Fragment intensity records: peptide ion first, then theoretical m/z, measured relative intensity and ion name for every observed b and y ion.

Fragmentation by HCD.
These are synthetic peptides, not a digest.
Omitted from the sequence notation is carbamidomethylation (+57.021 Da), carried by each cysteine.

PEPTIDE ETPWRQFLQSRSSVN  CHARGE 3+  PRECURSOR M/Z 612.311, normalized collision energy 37
Peak: 945.458 / 88 "b7"
Peak: 890.469 / 92 "y8"
Peak: 802.918 / 1000 "y13++"
Peak: 802.402 / 80 "b13++"
Peak: 777.385 / 366 "y7"
Peak: 754.392 / 269 "y12++"
Peak: 715.370 / 138 "b11++"
Peak: 661.352 / 136 "y11++"
Peak: 649.326 / 219 "y6"
Peak: 231.098 / 95 "b2"
Peak: 133.061 / 989 "y1"

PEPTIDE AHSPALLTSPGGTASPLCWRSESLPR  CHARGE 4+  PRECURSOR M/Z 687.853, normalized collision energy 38
Peak: 979.481 / 92 "y18++"
Peak: 935.965 / 488 "y17++"
Peak: 887.439 / 1000 "y16++"
Peak: 859.930 / 153 "b18++"
Peak: 858.928 / 430 "y15++"
Peak: 830.417 / 188 "y14++"
Peak: 779.893 / 386 "y13++"
Peak: 744.375 / 387 "y12++"
Peak: 700.859 / 553 "y11++"
Peak: 690.393 / 274 "b7"
Peak: 688.362 / 568 "y6"
Peak: 601.330 / 79 "y5"
Peak: 595.790 / 131 "y9++"
Peak: 577.309 / 702 "b6"
Peak: 515.775 / 96 "y8++"
Peak: 472.288 / 419 "y4"
Peak: 464.225 / 521 "b5"
Peak: 393.188 / 59 "b4"
Peak: 385.256 / 68 "y3"
Peak: 296.135 / 866 "b3"
Peak: 272.172 / 425 "y2"
Peak: 209.103 / 907 "b2"
Peak: 175.119 / 839 "y1"

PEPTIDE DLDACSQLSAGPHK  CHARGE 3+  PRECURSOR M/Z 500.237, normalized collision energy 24
Peak: 1084.520 / 13 "y10"
Peak: 924.490 / 80 "y9"
Peak: 837.458 / 30 "y8"
Peak: 709.399 / 74 "y7"
Peak: 635.796 / 1000 "y12++"
Peak: 596.315 / 170 "y6"
Peak: 578.282 / 241 "y11++"
Peak: 575.213 / 21 "b5"
Peak: 542.764 / 199 "y10++"
Peak: 509.283 / 64 "y5"
Peak: 462.749 / 54 "y9++"
Peak: 438.246 / 76 "y4"
Peak: 415.182 / 21 "b4"
Peak: 381.224 / 19 "y3"
Peak: 344.145 / 98 "b3"
Peak: 298.661 / 17 "y6++"
Peak: 229.118 / 272 "b2"
Peak: 191.116 / 38 "y3++"
Peak: 147.113 / 64 "y1"

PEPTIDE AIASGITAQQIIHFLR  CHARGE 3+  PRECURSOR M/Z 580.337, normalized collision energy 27
Peak: 1226.700 / 44 "y10"
Peak: 1125.653 / 34 "y9"
Peak: 1054.616 / 39 "y8"
Peak: 926.557 / 57 "y7"
Peak: 798.498 / 46 "y6"
Peak: 777.941 / 1000 "y14++"
Peak: 742.423 / 355 "y13++"
Peak: 698.907 / 196 "y12++"
Peak: 685.414 / 59 "y5"
Peak: 670.396 / 84 "y11++"
Peak: 614.351 / 176 "b7"
Peak: 613.854 / 246 "y10++"
Peak: 572.330 / 120 "y4"
Peak: 563.330 / 84 "y9++"
Peak: 513.303 / 30 "b6"
Peak: 463.782 / 21 "y7++"
Peak: 435.271 / 52 "y3"
Peak: 343.198 / 29 "b4"
Peak: 288.203 / 31 "y2"
Peak: 256.166 / 106 "b3"
Peak: 185.128 / 346 "b2"
Peak: 175.119 / 45 "y1"

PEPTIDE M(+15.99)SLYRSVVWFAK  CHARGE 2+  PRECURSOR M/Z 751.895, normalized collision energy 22
Peak: 1356.677 / 691 "b11"
Peak: 1285.640 / 767 "b10"
Peak: 1138.571 / 887 "b9"
Peak: 952.492 / 777 "b8"
Peak: 853.424 / 197 "b7"
Peak: 836.466 / 225 "y7"
Peak: 678.842 / 304 "b11++"
Peak: 643.324 / 540 "b10++"
Peak: 569.789 / 338 "b9++"
Peak: 551.298 / 682 "y4"
Peak: 365.218 / 708 "y3"
Peak: 218.150 / 1000 "y2"
Peak: 147.113 / 814 "y1"

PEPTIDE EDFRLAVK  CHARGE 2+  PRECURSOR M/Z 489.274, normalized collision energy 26
Peak: 848.499 / 34 "y7"
Peak: 831.436 / 479 "b7"
Peak: 733.472 / 42 "y6"
Peak: 732.367 / 300 "b6"
Peak: 661.330 / 33 "b5"
Peak: 586.404 / 23 "y5"
Peak: 548.246 / 26 "b4"
Peak: 430.302 / 34 "y4"
Peak: 424.753 / 90 "y7++"
Peak: 367.240 / 1000 "y6++"
Peak: 366.687 / 51 "b6++"
Peak: 331.169 / 6 "b5++"
Peak: 317.218 / 40 "y3"
Peak: 246.181 / 131 "y2"
Peak: 245.077 / 31 "b2"
Peak: 147.113 / 442 "y1"

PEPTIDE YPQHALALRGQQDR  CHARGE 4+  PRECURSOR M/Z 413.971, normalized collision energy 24
Peak: 696.876 / 48 "y12++"
Peak: 632.847 / 327 "y11++"
Peak: 603.284 / 11 "y5"
Peak: 597.278 / 10 "b5"
Peak: 564.318 / 135 "y10++"
Peak: 528.799 / 131 "y9++"
Peak: 526.241 / 25 "b4"
Peak: 497.271 / 1000 "y13+++"
Peak: 472.257 / 159 "y8++"
Peak: 464.920 / 26 "y12+++"
Peak: 436.738 / 28 "y7++"
Peak: 422.234 / 70 "y11+++"
Peak: 355.685 / 4 "b6++"
Peak: 352.868 / 3 "y9+++"
Peak: 299.143 / 18 "b5++"
Peak: 263.624 / 17 "b4++"
Peak: 261.123 / 9 "b2"
Peak: 175.119 / 34 "y1"

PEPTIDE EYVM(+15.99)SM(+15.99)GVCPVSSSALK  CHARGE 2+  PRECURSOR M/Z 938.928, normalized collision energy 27
Peak: 1338.639 / 565 "y13"
Peak: 1251.607 / 136 "y12"
Peak: 1104.572 / 585 "y11"
Peak: 1047.550 / 167 "y10"
Peak: 948.482 / 1000 "y9"
Peak: 874.407 / 92 "y16++"
Peak: 792.875 / 329 "y15++"
Peak: 788.451 / 693 "y8"
Peak: 743.341 / 189 "y14++"
Peak: 592.330 / 455 "y6"
Peak: 505.298 / 159 "y5"
Peak: 392.182 / 84 "b3"
Peak: 331.234 / 119 "y3"
Peak: 293.113 / 239 "b2"
Peak: 260.197 / 88 "y2"
Peak: 147.113 / 92 "y1"